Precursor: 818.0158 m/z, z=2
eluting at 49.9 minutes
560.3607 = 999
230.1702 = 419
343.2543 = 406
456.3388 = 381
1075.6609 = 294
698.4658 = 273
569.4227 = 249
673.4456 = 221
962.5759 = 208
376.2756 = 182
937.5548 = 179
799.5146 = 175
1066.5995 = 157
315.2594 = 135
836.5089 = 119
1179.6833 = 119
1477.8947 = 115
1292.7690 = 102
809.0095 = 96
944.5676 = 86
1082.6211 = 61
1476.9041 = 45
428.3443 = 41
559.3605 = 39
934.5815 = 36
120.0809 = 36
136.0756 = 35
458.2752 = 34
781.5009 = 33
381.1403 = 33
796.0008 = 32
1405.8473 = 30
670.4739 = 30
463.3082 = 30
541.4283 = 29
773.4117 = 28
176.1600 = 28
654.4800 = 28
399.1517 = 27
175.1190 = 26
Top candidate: (tmt)-LLLETYLPSK(tmt) - very strong
Modified residues: a TMT 6/10/11-plex tag on the N-terminus and a TMT 6/10/11-plex tag on K10 | Molecular formula: C72[13C]8H133N13[15N]2O20 | Theoretical neutral mass: 1634.0060 Da | Error: +6.7 ppm | Explained intensity: 90% | Backbone bonds with an ion: 9 of 9 | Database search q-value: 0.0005 | Residues whose order the peaks leave open: none
Peaks accounted for: {"136.0756": "imm Y", "230.1702": "cleaved tag", "315.2594": "a1", "343.2543": "b1", "376.2756": "y1", "428.3443": "a2", "456.3388": "b2", "463.3082": "y2", "541.4283": "a3", "560.3607": "y3", "569.4227": "b3", "670.4739": "a4", "673.4456": "y4", "698.4658": "b4", "781.5009": "b5-H2O", "799.5146": "b5", "809.0095": "precursor-H2O++", "836.5089": "y5", "934.5815": "a6", "937.5548": "y6", "944.5676": "b6-H2O", "962.5759": "b6", "1066.5995": "y7", "1075.6609": "b7", "1179.6833": "y8", "1292.7690": "y9"}

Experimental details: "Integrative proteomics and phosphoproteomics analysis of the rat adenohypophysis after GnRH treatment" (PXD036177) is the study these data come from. The sample was obtained from Rattus norvegicus. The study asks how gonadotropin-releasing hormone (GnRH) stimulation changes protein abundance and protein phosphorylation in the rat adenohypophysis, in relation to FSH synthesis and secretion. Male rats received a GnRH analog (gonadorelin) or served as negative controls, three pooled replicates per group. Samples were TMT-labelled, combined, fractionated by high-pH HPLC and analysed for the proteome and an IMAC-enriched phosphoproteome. The sample: material: adenohypophysis; multiplexed conditions: negative control and GnRH (gonadorelin) treated. enzyme=trypsin. The instrument in this experiment was Q Exactive HF; ions were fragmented by HCD.